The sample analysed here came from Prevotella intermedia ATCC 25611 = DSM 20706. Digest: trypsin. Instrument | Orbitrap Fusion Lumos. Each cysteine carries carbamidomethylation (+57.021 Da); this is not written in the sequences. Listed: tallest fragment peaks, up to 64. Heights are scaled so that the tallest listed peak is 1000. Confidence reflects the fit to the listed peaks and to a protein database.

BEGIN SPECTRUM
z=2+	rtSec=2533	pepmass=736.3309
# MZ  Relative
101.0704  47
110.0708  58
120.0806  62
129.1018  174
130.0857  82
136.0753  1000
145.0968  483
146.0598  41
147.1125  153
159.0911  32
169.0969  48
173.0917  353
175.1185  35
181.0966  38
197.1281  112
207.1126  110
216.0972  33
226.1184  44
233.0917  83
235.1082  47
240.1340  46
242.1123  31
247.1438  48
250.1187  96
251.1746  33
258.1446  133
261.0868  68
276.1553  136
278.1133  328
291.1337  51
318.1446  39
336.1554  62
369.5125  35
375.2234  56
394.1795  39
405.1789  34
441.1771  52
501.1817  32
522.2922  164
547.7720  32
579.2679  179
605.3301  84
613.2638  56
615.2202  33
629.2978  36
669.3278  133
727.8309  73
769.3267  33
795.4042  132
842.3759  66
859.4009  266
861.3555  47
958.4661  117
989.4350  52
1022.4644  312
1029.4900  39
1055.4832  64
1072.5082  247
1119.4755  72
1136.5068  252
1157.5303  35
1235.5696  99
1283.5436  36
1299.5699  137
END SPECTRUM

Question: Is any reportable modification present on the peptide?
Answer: Yes, the peptide is modified: oxidation to kynurenine on W6 and oxidation on M7.

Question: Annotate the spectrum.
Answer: imm. F = 120.0806 | y1-H2O = 129.1018 | y1-NH3 = 130.0857 | imm. Y = 136.0753 | a2 = 145.0968 | y1 = 147.1125 | imm. W = 159.0911 | b2 = 173.0917 | int AY-CO = 207.1126 | int AY = 235.1082 | int FV = 247.1438 | int YN-CO = 250.1187 | y2-H2O = 258.1446 | y2 = 276.1553 | int YN = 278.1133 | b3-H2O = 318.1446 | b3 = 336.1554 | y3 = 375.2234 | int M[+15.9949]FV = 394.1795 | int YNY = 441.1771 | int YW[+3.9949]M[+15.9949] = 501.1817 | y4 = 522.2922 | y5-CH4SO = 605.3301 | b5 = 613.2638 | int NYW[+3.9949]M[+15.9949] = 615.2202 | y5 = 669.3278 | y6-CH4SO = 795.4042 | y6-NH3 = 842.3759 | y6 = 859.4009 | y7-CH4SO = 958.4661 | y7 = 1022.4644 | y8-CH4SO = 1072.5082 | y8-NH3 = 1119.4755 | y8 = 1136.5068 | y9-CH4SO = 1235.5696 | y9 = 1299.5699

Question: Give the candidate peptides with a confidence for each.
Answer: TAYNYW[+3.9949]M[+15.9949]FVEK, very likely

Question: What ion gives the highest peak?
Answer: The ion imm. Y accounts for m/z 136.0753: the immonium ion of tyrosine.

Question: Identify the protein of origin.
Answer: Peptidylprolyl isomerase (CUC04_10135, A0A2G9ID54), residues 169 to 179; number of other genes with the same peptide: 12.

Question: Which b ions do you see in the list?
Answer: b2, b3 and b5.

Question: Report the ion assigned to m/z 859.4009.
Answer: For m/z 859.4009, the assignment is y6: the last 6 residues (WMFVEK), charge 1+.